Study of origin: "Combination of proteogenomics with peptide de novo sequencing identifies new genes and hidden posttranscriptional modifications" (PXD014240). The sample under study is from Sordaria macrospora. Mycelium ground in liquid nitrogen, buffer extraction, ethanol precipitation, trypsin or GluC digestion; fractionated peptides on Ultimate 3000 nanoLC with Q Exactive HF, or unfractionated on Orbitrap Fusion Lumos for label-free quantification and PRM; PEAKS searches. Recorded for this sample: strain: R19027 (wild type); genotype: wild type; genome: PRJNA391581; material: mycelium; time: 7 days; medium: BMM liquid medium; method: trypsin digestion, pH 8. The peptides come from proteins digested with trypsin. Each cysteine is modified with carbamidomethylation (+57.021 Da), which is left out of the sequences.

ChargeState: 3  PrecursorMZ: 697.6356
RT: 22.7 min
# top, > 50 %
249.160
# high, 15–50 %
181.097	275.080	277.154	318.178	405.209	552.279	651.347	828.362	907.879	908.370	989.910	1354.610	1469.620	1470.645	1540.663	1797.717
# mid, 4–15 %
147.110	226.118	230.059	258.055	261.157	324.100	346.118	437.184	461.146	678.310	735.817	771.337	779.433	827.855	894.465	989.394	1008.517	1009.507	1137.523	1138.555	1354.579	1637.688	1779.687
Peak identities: y1 at 147.11, y2 at 261.16, y3 at 318.18, y4 at 405.21, y5 at 552.28, y6 at 651.35, y7 at 779.43, y8 at 894.47, y9 at 1008.52, y12 at 1354.61, y13 at 1469.62, y14 at 1540.66, y15²⁺ at 827.86, y16²⁺ at 907.88, y17²⁺ at 989.39, b2 at 277.15, b3 at 437.18, y15-NH3 at 1637.69, y16-NH3 at 1797.72, a2 at 249.16, int(CN) at 275.08, int(YC) at 324.10, int(CNA) at 346.12, int(CNAD) at 461.15
Suggested sequence: IYCNADGCENDKVFSGNK
Probability: 0.99
Elemental formula: C86H131N25O32S2
Theoretical neutral mass: 2089.8833 Da
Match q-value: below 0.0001
Order not shown by the fragments: G7-E9